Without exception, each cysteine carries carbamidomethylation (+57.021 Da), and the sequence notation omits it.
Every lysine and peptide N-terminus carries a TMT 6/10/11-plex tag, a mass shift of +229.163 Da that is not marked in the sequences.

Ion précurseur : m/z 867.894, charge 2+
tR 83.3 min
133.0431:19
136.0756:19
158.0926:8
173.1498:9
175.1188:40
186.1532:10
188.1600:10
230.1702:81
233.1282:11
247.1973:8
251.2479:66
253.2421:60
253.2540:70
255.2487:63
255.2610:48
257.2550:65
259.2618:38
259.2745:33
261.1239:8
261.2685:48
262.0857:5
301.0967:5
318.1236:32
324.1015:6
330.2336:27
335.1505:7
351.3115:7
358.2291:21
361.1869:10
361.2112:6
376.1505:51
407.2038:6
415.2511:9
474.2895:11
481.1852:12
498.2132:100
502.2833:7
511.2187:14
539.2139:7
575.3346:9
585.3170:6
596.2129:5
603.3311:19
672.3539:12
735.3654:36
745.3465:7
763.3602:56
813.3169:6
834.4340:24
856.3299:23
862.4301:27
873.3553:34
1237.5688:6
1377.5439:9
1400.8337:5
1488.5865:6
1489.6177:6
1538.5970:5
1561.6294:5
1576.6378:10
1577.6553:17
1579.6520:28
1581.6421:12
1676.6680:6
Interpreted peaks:
  175.12 y1
  335.15 y2
  498.21 y3
  873.36 y6
  358.23 b1
  415.25 b2
  502.28 b3
  603.33 b4
  763.36 b5
  862.43 b6
  1237.57 b9
  158.09 y1-NH3
  318.12 y2-NH3
  481.19 y3-NH3
  596.21 y4-NH3
  856.33 y6-NH3
  585.32 b4-H2O
  745.35 b5-H2O
  330.23 a1
  474.29 a3
  575.33 a4
  735.37 a5
  834.43 a6
  376.15 internal-PYD
  539.21 internal-PYDY
  133.04 immonium C(cam)
  136.08 immonium Y
  230.17 whole tag
Top hit: QGSTCVPYDYCR [0.99]
PTMs: only the fixed ones
Molecular formula: C70[13C]4H112N19[15N]O24S2
Intensity explained: 49%
Bond coverage: 9 of 11
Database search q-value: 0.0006

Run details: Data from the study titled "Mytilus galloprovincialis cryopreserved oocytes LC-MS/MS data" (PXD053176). The sample was obtained from Mytilus galloprovincialis. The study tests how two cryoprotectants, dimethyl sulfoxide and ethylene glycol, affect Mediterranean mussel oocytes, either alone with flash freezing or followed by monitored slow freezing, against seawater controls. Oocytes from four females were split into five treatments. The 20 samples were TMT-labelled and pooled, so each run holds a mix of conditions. Enzyme: trypsin. MS instrument: LTQ Orbitrap Elite.